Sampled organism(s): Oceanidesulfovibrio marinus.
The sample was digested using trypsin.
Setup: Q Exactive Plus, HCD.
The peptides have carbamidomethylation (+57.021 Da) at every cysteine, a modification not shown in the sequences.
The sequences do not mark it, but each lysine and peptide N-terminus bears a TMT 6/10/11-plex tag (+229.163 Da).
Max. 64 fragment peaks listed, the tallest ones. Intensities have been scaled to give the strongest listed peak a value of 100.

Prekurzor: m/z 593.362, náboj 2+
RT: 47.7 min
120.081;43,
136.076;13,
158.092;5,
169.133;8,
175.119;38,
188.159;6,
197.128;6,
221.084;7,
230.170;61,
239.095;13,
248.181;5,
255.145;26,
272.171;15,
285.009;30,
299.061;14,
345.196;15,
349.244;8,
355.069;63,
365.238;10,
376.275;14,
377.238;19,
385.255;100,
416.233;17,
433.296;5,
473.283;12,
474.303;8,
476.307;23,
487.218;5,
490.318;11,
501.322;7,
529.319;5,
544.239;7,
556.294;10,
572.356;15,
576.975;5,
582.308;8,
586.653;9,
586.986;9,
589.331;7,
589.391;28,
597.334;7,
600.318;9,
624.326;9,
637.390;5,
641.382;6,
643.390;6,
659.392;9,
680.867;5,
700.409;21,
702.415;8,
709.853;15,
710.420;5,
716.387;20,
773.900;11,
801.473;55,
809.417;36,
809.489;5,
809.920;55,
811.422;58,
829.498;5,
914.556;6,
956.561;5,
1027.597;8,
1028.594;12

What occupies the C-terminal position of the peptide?
R, that is, arginine.

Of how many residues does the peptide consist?
8 residues in total.

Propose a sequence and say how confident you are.
1. FVIPDIPR: 0.99

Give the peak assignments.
[(175.119, "y1+"), (272.171, "y2+"), (385.255, "y3+"), (597.334, "y5+"), (710.420, "y6+"), (809.489, "y7+"), (377.238, "b1+"), (476.307, "b2+"), (589.391, "b3+"), (801.473, "b5+"), (914.556, "b6+"), (158.092, "y1-NH3+"), (255.145, "y2-NH3+"), (349.244, "a1+"), (120.081, "F immonium"), (230.170, "tag ion")]

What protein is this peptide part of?
Glycosyltransferase (DQK91_03555, A0A6P1ZKB6), residues 151 to 158.